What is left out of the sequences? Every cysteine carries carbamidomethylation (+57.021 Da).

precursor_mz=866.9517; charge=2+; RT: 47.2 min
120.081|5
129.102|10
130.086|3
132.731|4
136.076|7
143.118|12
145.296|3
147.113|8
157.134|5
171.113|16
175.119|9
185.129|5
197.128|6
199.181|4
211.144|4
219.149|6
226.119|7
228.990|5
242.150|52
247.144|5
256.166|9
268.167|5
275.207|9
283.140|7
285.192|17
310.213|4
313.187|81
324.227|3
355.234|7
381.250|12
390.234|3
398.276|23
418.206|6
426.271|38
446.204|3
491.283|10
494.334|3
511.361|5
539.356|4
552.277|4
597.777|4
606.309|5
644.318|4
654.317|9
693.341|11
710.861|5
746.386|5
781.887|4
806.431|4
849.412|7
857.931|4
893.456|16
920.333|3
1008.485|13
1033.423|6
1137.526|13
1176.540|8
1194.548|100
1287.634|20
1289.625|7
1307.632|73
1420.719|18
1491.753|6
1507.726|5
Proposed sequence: GLAAIIGEDSLSDTDKK 0.99
PTMs: none
Formula: C73H125N19O29
Theoretical neutral mass: 1731.8891 Da
Mass error: -0.1 ppm
Backbone bonds with an ion: 15 of 16
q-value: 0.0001
Stretches of unproven order: G1-L2
Interpreted peaks: 129.102 [y1-H2O], 130.086 [y1-NH3], 143.118 [a2], 147.113 [y1], 157.134 [internal LA-CO], 171.113 [b2], 185.129 [internal LA], 242.150 [b3], 256.166 [internal LAA], 275.207 [y2], 285.192 [a4], 313.187 [b4], 355.234 [internal AIIG], 390.234 [y3], 398.276 [a5], 426.271 [b5], 491.283 [y4], 511.361 [a6], 539.356 [b6], 597.777 [y11²⁺], 606.309 [y5], 654.317 [y12²⁺], 693.341 [y6], 710.861 [y13²⁺], 746.386 [y14²⁺], 806.431 [y7], 893.456 [y8], 1008.485 [y9], 1137.526 [y10], 1176.540 [y11-H2O], 1194.548 [y11], 1289.625 [y12-H2O], 1307.632 [y12], 1420.719 [y13], 1491.753 [y14]

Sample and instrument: Conditions of this sample: organism: Metallosphaera javensis; material: whole cells; treatment: none (host monoculture). Protease used: trypsin. Peptides were fragmented with HCD and the spectra were recorded on Orbitrap Exploris 480.